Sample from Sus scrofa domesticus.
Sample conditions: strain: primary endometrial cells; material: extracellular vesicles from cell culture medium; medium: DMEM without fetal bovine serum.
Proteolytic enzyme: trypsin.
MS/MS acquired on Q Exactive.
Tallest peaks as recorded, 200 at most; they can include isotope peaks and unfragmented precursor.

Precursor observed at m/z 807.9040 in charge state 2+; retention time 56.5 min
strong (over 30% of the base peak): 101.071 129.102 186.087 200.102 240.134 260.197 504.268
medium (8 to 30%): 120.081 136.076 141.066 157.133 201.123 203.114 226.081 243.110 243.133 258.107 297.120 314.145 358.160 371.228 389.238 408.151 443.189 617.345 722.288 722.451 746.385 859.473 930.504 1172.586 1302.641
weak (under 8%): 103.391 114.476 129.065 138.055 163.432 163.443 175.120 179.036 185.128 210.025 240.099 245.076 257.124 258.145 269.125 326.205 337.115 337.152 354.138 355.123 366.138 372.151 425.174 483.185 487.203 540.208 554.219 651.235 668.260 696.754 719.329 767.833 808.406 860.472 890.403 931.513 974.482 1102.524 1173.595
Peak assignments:
260.197 y2 +KL
389.238 y3 +E
504.268 y4 +D
617.345 y5 +L
746.385 y6 +E
859.473 y7 +L
930.504 y8 +A
186.087 b3 +GGA
314.145 b4 +Q
443.189 b5 +E
371.228 y3-H2O
297.120 b4-NH3
425.174 b5-H2O
540.208 b6-NH3
668.260 b7-NH3
257.124 int(GAQ)
354.138 int(QEN-H2O)
358.160 int(ELD)
372.151 int(QEN)
487.203 int(ELDE)
101.071 immonium Q
860.472 y7 isotope
931.513 y8 isotope
Candidate: GGAQENQALELDEKL
How sure: confident
Runners-up: nothing close
Formula: C67H111N19O27
Mass error: +2.3 ppm
Explained intensity: 40%
Order not fixed by the main ion series: G1-A3, N6-Q7, K14-L15